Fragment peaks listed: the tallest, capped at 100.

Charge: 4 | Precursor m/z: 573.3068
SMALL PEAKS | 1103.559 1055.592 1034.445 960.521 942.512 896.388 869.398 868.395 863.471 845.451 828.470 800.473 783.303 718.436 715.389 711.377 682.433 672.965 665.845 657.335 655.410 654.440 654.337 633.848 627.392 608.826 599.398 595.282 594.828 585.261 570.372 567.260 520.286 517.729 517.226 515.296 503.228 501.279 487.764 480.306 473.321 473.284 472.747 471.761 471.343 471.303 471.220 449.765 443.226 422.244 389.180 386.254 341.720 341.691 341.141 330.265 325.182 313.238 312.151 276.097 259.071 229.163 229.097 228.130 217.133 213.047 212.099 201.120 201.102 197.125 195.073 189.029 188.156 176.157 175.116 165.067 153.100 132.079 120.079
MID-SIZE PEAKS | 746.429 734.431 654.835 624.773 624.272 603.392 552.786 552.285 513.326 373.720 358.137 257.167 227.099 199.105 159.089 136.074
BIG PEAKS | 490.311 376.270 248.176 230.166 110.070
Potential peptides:
1) M[Oxidation]QLK[TMT6plex]PMEINPEMLNK[TMT6plex] (confidence 0.99)
PTMs: oxidation on M1, a TMT 6/10/11-plex tag on K4 and a TMT 6/10/11-plex tag on K15
Molecular formula: C94[13C]8H174N22[15N]2O28S3
Monoisotopic mass: 2289.2301 Da
Error: -13.9 ppm
Explained intensity: 48%
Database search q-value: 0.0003
From protein: Ubiquitin carboxyl-terminal hydrolase isozyme L1 (Uchl1, Q9R0P9)
Residues: 1-15
Taxon: Mus musculus
Observed mass: 2289.198 Da
Labelled peaks:
212.10 → b(2)-CH4SO
230.17 → whole tag
259.07 → b(2)-NH3
276.10 → b(2)
325.18 → b(3)-CH4SO
341.14 → int(NPE)
358.14 → int(PME)
373.72 → b(4)²⁺
376.27 → y(1)
389.18 → b(3)
422.24 → b(5)²⁺
471.22 → int(PMEI)
471.76 → y(6)-H2O²⁺
473.28 → y(2)-NH3
487.76 → b(6)²⁺
490.31 → y(2)
552.29 → b(7)²⁺
552.79 → b(7)²⁺ M+1
585.26 → int(PMEIN)
599.40 → int(QLK[TMT6plex])
603.39 → y(3)
608.83 → b(8)²⁺
657.34 → b(9)-NH3²⁺
665.85 → b(9)²⁺
682.43 → b(4)-CH4SO
715.39 → int(K[TMT6plex]PME)
718.44 → a(4)
734.43 → y(4)
746.43 → b(4)
863.47 → y(5)
942.51 → y(6)-H2O
960.52 → y(6)
1103.56 → b(7)

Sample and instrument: The sample originates from Mus musculus. Recorded for this sample: run type: fraction series; material: striatum; mixed conditions: vehicle + L-dopa and sitagliptin + L-dopa; fraction: fraction 03. Proteolysis was carried out with trypsin. Fragment spectra were generated by HCD and measured on Orbitrap Exploris 240.